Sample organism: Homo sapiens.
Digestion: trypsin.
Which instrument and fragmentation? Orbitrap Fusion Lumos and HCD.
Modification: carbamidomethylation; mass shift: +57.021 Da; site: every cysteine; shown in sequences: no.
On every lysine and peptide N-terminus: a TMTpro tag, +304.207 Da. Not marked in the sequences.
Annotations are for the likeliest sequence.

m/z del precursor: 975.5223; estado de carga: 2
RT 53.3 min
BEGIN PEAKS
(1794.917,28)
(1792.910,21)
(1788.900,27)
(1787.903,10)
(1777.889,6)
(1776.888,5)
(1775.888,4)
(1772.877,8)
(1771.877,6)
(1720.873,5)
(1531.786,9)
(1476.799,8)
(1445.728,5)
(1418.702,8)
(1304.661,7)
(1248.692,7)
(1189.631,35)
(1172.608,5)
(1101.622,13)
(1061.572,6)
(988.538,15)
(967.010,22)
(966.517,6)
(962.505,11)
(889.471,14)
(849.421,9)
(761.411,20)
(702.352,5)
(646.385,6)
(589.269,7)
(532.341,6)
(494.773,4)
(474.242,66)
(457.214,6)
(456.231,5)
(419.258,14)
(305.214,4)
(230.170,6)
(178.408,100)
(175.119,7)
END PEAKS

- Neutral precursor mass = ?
  That works out to 1949.030 Da: (m/z − 1.00728) × 2.

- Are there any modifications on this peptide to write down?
  Modifications to report: none.

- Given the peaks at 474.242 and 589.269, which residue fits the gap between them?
  Gap of 115.027 observed, consistent with residue mass 115.027 for aspartate (D).

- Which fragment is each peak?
  175.119 (y(1)) | 474.242 (y(4)) | 589.269 (y(5)) | 702.352 (y(6)) | 849.421 (y(7)) | 962.505 (y(8)) | 1061.572 (y(9)) | 1189.631 (y(10)) | 1304.661 (y(11)) | 1418.702 (y(12)) | 1531.786 (y(13)) | 419.258 (b(1)) | 532.341 (b(2)) | 646.385 (b(3)) | 761.411 (b(4)) | 889.471 (b(5)) | 988.538 (b(6)) | 1101.622 (b(7)) | 1248.692 (b(8)) | 1476.799 (b(10)) | 456.231 (y(4)-H2O) | 457.214 (y(4)-NH3) | 1172.608 (y(10)-NH3) | 966.517 (precursor-H2O(2+)) | 967.010 (precursor-NH3(2+)) | 305.214 (tag ion)

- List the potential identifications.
  NLNDQVLFIDQGNR (99%)

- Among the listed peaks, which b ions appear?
  b1, b2, b3, b4, b5, b6, b7, b8 and b10.

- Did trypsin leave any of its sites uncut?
  Zero missed sites.

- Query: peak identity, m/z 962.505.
  m/z 962.505 is assigned as y(8), that is, the last 8 residues (LFIDQGNR), charge 1+.

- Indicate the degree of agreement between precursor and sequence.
  The deviation from the calculated m/z of 975.5218 is +0.5 ppm.